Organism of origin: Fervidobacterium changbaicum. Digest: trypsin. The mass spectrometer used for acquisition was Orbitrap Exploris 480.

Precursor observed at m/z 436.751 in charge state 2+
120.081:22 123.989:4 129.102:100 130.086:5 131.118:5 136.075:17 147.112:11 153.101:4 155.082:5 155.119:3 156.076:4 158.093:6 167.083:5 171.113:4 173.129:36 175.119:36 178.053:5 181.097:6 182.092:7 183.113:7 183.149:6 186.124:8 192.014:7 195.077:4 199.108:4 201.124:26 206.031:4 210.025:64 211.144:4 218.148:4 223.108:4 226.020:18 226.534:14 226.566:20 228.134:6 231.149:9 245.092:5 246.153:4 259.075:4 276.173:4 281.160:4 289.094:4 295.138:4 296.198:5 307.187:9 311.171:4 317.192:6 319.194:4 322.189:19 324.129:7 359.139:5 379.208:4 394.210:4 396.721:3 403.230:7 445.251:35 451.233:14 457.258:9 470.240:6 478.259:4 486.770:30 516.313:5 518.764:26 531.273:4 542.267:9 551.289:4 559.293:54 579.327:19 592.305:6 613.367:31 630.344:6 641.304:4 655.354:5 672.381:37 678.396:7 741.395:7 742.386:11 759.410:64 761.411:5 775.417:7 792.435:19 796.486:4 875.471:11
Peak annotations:
* 175.12 = y1 +R
* 246.15 = y2 +A
* 317.19 = y3 +A
* 445.25 = y5 +GA
* 559.29 = y6 +N
* 672.38 = y7 +L
* 759.41 = y8 +S
* 201.12 = b2 +IS
* 158.09 = y1-NH3
* 542.27 = y6-NH3
* 655.35 = y7-NH3
* 741.40 = y8-H2O
* 742.39 = y8-NH3
* 183.11 = b2-H2O
* 296.20 = b3-H2O
* 173.13 = a2
Proposed sequence: ISLNGAAAR
Confidence: 99%
Molecular formula: C36H65N13O12
Source protein: Aspartate 1-decarboxylase (panD, A0ABX5QRT4)
Order not fixed by the main ion series: G5-A6